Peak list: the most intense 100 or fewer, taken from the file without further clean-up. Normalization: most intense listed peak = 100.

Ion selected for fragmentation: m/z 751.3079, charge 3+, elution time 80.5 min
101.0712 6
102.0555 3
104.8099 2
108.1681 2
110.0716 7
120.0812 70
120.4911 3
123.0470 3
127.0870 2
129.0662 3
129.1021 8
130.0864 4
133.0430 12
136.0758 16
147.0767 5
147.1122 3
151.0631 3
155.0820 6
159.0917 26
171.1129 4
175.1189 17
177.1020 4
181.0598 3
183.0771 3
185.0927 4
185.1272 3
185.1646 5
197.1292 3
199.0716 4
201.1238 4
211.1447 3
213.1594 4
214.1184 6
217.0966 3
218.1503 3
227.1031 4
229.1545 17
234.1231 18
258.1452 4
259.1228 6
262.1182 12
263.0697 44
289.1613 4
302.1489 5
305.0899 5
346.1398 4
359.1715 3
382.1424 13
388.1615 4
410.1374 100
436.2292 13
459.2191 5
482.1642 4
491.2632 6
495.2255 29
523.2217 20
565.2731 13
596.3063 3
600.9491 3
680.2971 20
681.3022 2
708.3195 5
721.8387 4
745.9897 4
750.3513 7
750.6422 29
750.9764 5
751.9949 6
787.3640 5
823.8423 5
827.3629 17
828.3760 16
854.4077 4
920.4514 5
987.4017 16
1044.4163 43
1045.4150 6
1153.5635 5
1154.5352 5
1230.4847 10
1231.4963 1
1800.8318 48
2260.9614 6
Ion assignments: 175.1189 y1+ +R, 289.1613 y2+ +N, 436.2292 y3+ +F, 565.2731 y4+ +E, 680.2971 y5+ +D, 827.3629 y6+ +F, 987.4017 y7+ +C(cam), 1044.4163 y8+ +G, 1230.4847 y9+ +W, 262.1182 b2+ +NF, 388.1615 b4-H2O+, 787.3640 b8-H2O+, 234.1231 a2+, 258.1452 internal-SGL, 305.0899 internal-SGC(cam), 101.0712 immonium Q, 102.0555 immonium E, 120.0812 immonium F, 133.0430 immonium C(cam), 159.0917 immonium W, 681.3022 y5+ M+1, 1045.4150 y8+ M+1, 1231.4963 y9+ M+1
Possible identities:
#1 NFSGLAQSGC(cam)WGC(cam)FDEFNR (0.90)
Precursor mass error: -8.5 ppm
Share of listed intensity explained: 38%
Order not shown by the fragments: N1-F2, S3-C10

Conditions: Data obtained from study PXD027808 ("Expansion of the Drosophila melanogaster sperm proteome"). The sample was obtained from Drosophila melanogaster. The sample: strain: w1118; material: sperm from seminal vesicles; time: 7 days old; medium: cornmeal medium. Proteins were subjected to digestion with trypsin. Data acquired on Q Exactive.